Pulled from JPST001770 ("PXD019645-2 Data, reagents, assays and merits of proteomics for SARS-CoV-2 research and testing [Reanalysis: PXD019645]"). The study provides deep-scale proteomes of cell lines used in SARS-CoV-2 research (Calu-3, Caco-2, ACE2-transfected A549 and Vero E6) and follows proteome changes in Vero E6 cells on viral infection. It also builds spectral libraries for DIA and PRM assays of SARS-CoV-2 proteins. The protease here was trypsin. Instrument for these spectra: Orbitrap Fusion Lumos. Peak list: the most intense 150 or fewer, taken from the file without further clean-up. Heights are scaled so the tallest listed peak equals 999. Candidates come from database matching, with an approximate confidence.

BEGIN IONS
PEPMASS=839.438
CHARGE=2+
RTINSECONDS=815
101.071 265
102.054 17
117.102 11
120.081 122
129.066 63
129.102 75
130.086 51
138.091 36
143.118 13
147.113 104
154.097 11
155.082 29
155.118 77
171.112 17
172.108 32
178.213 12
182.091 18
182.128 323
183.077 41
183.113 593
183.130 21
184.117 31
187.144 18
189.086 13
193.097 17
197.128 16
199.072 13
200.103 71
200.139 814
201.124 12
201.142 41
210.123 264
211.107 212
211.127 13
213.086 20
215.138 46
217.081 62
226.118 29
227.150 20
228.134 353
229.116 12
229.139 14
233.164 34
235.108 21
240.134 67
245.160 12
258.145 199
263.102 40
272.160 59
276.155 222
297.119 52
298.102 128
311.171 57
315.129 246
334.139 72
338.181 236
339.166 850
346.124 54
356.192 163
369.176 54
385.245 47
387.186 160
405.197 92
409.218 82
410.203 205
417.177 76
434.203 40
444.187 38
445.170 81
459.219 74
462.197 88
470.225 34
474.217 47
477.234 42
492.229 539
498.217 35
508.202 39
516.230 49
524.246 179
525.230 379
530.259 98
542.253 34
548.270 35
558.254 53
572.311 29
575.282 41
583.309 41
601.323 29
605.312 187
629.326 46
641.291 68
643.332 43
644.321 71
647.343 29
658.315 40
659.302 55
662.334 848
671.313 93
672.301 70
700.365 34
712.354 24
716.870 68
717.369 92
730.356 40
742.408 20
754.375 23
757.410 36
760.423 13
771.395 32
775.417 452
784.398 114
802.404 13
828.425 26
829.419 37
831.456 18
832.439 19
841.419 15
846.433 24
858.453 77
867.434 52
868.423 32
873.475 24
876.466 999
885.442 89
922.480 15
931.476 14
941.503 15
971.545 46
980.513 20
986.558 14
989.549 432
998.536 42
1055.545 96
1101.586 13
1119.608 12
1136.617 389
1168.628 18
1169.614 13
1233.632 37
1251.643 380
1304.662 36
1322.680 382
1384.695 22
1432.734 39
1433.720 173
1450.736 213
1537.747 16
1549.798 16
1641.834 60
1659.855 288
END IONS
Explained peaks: 101.07 -> a1; 102.05 -> immonium E; 120.08 -> immonium F; 129.10 -> y1-H2O; 130.09 -> y1-NH3; 143.12 -> LG-CO internal; 147.11 -> y1; 171.11 -> LG internal; 172.11 -> QA-CO internal; 183.11 -> LS-H2O internal; 184.12 -> LS-H2O internal+i; 187.14 -> IT-CO internal; 189.09 -> SE-CO internal; 197.13 -> IT-H2O internal; 199.07 -> SE-H2O internal; 200.10 -> QA internal; 200.14 -> a2; 201.12 -> LS internal; 201.14 -> a2+i; 210.12 -> b2-H2O; 211.11 -> b2-NH3; 211.13 -> b2-H2O+i; 215.14 -> IT internal; 217.08 -> SE internal; 228.13 -> b2; 229.14 -> b2+i; 235.11 -> DF-CO internal; 258.15 -> y2-H2O; 263.10 -> DF internal; 272.16 -> TLG internal; 276.16 -> y2; 315.13 -> QAD internal; 334.14 -> ADF internal; 338.18 -> b3-H2O; 339.17 -> b3-NH3; 346.12 -> SEE internal; 356.19 -> b3; 385.25 -> ITLG internal; 387.19 -> y3-H2O; 405.20 -> y3; 409.22 -> b4-H2O; 410.20 -> b4-NH3; 462.20 -> QADF internal; 474.22 -> y4-H2O; 477.23 -> DFIT internal; 492.23 -> y4; 524.25 -> b5-H2O; 525.23 -> b5-NH3; 542.25 -> b5; 605.31 -> y5; 644.32 -> y6-H2O; 662.33 -> y6; 671.31 -> b6-H2O; 672.30 -> b6-NH3; 716.87 -> y13-H2O^2; 717.37 -> y13-H2O^2+i; 757.41 -> y7-H2O; 775.42 -> y7; 784.40 -> b7-H2O; 802.40 -> b7; 858.45 -> y8-H2O; 876.47 -> y8; 885.44 -> b8-H2O; 971.55 -> y9-H2O; 989.55 -> y9; 998.54 -> b9-H2O; 1055.55 -> b10-H2O; 1136.62 -> y10; 1168.63 -> b11-H2O; 1169.61 -> b11-NH3; 1233.63 -> y11-H2O; 1251.64 -> y11; 1304.66 -> y12-H2O; 1322.68 -> y12; 1384.70 -> b13-H2O; 1432.73 -> y13-H2O; 1433.72 -> y13-NH3; 1450.74 -> y13; 1549.80 -> y14
ID: QVQADFITLGLSEEK
P(correct): 99%
Alternatives: nothing close
Chemical formula: C74H120N18O26 | Theoretical neutral mass: 1676.8621 Da | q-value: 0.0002 | Measured neutral mass: 1676.861 Da | Residues whose order the peaks leave open: none